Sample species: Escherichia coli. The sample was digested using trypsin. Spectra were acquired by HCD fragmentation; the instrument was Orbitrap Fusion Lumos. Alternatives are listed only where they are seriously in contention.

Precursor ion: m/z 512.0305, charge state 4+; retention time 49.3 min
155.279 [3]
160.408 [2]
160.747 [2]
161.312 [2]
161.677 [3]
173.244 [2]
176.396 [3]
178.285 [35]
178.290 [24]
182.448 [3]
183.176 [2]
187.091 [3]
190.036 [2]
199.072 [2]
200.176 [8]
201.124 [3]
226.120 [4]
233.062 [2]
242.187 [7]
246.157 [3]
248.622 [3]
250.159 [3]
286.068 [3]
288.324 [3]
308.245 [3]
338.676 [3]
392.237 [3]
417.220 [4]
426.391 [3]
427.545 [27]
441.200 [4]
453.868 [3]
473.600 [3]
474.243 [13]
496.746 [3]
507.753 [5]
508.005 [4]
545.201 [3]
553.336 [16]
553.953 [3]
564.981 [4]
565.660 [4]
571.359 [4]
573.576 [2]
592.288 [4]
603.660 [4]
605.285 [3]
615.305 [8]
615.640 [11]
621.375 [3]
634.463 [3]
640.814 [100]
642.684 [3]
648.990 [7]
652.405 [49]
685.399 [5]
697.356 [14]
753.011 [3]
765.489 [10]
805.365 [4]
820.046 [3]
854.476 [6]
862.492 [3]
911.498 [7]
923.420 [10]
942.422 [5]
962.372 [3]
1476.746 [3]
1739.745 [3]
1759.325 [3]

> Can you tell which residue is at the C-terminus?
Arginine, symbol R.

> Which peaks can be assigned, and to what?
  640.814 y12²⁺
  652.405 b6
  427.545 y12³⁺
  553.336 b5
  697.356 y13²⁺
  474.243 y5
  765.489 b7
  685.399 b12²⁺
  942.422 y9
  592.288 y11²⁺
  226.120 PQ internal
  417.220 y4
  805.365 y8
  605.285 y6

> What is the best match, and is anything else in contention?
KPLDVVLPQLHEAMGGQGR
Estimated probability: 99%

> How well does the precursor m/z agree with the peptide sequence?
Calculation gives m/z 512.0295, hence an error of +2.0 ppm.

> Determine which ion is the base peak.
Peak m/z 640.814 -> y12²⁺: the last 12 residues (PQLHEAMGGQGR), charge 2+.

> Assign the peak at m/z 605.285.
The ion y6 accounts for m/z 605.285: the last 6 residues (MGGQGR), charge 1+.